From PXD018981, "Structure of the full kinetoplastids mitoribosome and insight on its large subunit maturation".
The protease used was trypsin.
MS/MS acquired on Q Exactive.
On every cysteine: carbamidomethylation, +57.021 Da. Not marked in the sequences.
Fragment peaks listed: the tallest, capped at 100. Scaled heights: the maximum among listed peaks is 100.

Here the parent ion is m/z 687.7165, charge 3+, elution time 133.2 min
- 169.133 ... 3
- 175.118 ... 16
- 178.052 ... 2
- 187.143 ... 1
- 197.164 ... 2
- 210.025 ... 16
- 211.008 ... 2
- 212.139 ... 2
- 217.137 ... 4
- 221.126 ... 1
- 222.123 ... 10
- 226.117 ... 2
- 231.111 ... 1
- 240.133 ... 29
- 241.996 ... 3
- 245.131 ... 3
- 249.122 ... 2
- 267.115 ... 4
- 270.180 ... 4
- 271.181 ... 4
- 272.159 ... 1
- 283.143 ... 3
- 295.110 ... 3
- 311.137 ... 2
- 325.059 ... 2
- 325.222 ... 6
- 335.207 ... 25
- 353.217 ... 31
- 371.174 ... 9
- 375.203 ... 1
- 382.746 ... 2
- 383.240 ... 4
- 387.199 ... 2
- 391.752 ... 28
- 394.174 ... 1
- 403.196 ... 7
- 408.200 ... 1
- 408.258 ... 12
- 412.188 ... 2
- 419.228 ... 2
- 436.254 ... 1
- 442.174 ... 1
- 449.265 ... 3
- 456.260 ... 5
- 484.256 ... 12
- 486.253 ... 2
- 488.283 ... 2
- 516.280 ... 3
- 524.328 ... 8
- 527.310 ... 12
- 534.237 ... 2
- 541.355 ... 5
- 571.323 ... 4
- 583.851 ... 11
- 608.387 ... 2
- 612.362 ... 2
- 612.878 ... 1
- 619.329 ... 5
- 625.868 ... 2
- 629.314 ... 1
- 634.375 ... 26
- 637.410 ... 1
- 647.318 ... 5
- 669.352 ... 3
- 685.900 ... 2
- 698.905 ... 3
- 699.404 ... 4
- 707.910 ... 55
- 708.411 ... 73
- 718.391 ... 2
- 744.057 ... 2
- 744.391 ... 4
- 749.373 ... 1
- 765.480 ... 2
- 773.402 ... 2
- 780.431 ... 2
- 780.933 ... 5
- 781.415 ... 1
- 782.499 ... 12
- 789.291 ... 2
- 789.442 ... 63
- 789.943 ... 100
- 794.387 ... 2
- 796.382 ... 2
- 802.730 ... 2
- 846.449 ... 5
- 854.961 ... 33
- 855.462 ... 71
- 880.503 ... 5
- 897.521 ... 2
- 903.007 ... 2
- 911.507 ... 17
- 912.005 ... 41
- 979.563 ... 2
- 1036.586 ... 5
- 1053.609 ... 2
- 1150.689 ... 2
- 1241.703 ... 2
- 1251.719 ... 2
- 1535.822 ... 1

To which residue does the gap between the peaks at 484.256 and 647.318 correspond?
Observed 163.062, residue mass 163.063, matched to tyrosine (Y).

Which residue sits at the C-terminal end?
R, arginine.

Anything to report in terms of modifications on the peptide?
Modified: yes (cyclisation to pyroglutamate on the N-terminus).

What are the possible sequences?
{"(-17.03)-QKLMYFTLGVDQLPLRR": "99%"}

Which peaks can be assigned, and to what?
175.12,y1
541.36,y4
271.18,y4^2+
782.50,y6
391.75,y6^2+
897.52,y7
449.27,y7^2+
1053.61,y9
527.31,y9^2+
583.85,y10^2+
634.38,y11^2+
707.91,y12^2+
789.44,y13^2+
854.96,y14^2+
911.51,y15^2+
240.13,b2
353.22,b3
484.26,b4
647.32,b5
794.39,b6
524.33,y4-17
637.41,y5-17
383.24,y6-17^2+
880.50,y7-17
979.56,y8-17
1036.59,y9-17
625.87,y11-17^2+
698.91,y12-18^2+
780.43,y13-18^2+
780.93,y13-17^2+
846.45,y14-17^2+
222.12,b2-18
335.21,b3-18
629.31,b5-18
212.14,a2
325.22,a3
456.26,a4
619.33,a5
217.14,int LM-28
221.13,int FT-28
231.11,int FT-18
245.13,int LM
249.12,int FT
267.12,int MY-28
270.18,int LGV
272.16,int TLG
283.14,int YF-28
295.11,int MY
311.14,int YF
394.17,int YFT-18
412.19,int YFT
419.23,int FTLG
699.40,y12-18^2+ 13C
708.41,y12^2+ 13C
789.94,y13^2+ 13C

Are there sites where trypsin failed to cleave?
2, located after K2 and R16.

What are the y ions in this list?
y1, y4, y6, y7, y9, y10, y11, y12, y13, y14 and y15.

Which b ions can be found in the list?
b2, b3, b4, b5 and b6.